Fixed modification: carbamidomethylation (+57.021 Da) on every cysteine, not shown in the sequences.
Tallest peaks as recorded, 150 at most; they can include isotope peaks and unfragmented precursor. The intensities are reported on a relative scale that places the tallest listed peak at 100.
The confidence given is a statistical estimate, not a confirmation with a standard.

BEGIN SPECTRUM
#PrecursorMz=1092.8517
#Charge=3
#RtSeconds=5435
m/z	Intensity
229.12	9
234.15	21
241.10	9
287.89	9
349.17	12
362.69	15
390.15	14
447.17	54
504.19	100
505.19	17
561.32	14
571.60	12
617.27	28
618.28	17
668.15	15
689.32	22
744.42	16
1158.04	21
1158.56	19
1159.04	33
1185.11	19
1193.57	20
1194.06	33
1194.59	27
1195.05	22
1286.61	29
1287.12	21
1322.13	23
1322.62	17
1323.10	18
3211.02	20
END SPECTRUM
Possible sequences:
- CFVGGLAWATNDEDLQRTFSQFGDVIDSK	fairly confident
Modified residues: only the fixed ones
Calculated mass: 3275.5193 Da
Precursor mass error: +4.2 ppm
Intensity explained: 30%
Neutral mass: 3275.533 Da
Residues whose order the peaks leave open: C1-L6, T10-D24, V25-I26, S28-K29
Interpreted peaks:
* 234.15 = y2
* 349.17 = y3
* 561.32 = y5
* 1158.04 = y20++
* 1193.57 = y21++
* 1286.61 = y22++
* 1322.13 = y23++
* 1194.06 = y21++ 13C
* 1287.12 = y22++ 13C
* 1322.62 = y23++ 13C

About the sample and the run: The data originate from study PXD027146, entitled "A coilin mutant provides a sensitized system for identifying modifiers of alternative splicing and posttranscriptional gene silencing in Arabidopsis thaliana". Origin (species): Arabidopsis thaliana. The sample: strain: Col-0; material: seedlings; time: 2 weeks old. Peptides were produced with trypsin as the protease. The spectra come from Q Exactive, and fragmentation was by HCD.